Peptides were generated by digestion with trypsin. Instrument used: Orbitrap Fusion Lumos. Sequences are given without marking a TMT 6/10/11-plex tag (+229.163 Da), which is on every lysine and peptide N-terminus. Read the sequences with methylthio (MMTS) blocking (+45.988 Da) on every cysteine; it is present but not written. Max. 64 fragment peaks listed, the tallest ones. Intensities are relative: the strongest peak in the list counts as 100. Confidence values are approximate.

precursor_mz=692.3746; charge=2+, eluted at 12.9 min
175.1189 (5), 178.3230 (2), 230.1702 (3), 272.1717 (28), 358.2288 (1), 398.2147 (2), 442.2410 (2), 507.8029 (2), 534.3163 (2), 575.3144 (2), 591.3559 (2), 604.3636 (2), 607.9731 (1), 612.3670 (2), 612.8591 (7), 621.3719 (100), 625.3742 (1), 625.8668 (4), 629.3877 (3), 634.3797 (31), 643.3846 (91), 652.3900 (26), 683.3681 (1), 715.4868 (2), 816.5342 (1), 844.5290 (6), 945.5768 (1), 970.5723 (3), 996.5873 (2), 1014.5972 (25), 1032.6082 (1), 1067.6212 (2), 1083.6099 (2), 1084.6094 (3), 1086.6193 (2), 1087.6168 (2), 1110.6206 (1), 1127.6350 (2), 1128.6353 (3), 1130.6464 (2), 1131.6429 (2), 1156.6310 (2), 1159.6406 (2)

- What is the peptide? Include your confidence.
  QKETS[Phospho]PR [0.99]

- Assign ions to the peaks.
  [(175.1189, "y1"), (230.1702, "tag ion"), (272.1717, "y2"), (358.2288, "b1"), (442.2410, "y4-H3PO4"), (507.8029, "b5-H3PO4++"), (643.3846, "precursor-H3PO4++"), (683.3681, "precursor-H2O++"), (715.4868, "b2"), (816.5342, "a3"), (844.5290, "b3"), (945.5768, "b4"), (1014.5972, "b5-H3PO4")]

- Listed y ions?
  y1 and y2.

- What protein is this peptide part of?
  Serine/arginine repetitive matrix protein 1 (Srrm1, Q52KI8), residues 535 to 541.

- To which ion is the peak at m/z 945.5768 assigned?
  m/z 945.5768 is b4: the first 4 residues (QKET), charge 1+.

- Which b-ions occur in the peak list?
  b1, b2, b3 and b4.